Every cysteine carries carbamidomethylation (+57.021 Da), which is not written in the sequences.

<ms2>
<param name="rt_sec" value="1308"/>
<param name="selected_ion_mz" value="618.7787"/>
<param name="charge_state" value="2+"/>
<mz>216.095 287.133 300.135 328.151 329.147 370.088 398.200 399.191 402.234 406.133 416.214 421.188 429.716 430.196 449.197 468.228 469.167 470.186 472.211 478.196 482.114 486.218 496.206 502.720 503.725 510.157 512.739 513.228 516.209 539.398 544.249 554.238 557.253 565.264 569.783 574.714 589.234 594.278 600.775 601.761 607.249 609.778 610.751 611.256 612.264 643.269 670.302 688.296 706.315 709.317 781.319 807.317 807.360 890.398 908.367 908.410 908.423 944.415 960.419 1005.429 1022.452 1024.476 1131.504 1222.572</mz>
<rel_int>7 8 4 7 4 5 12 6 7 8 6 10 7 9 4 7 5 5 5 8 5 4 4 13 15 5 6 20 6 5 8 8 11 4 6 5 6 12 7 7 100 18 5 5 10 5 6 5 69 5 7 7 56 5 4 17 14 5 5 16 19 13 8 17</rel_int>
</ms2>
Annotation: y3 +MDR (421.188), y5 +GE (607.249), y6 +V (706.315), y7 +T (807.360), y8 +T (908.410), y9 +N (1022.452), b3 +DVN (329.147), b4 +T (430.196), y5-18 (589.234), y6-18 (688.296), y8-18 (890.398), y9-17 (1005.429), y9-18^2 (502.720), b5-18 (513.228), b7-17 (670.302), prec-18^2 (609.778), int(NT) (216.095), int(VNTT) (416.214)
Rank 1: DVNTTVGEMDR - 99%
Molecular formula: C48H81N15O21S
Monoisotopic mass: 1235.5452 Da
Mass error: -1.9 ppm
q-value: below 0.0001
Protein: Methyl-accepting chemotaxis protein (CCNA_01465, A0A0H3C800)
Position in protein: 474-484
Species: Caulobacter vibrioides
Observed mass: 1235.543 Da
Order not fixed by the main ion series: D1-V2, G7-E8, M9-R11

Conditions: Sample organism: Caulobacter vibrioides NA1000. Sample details: strain: NA1000; medium: PYE. Cleaved with trypsin. Which instrument? timsTOF Pro.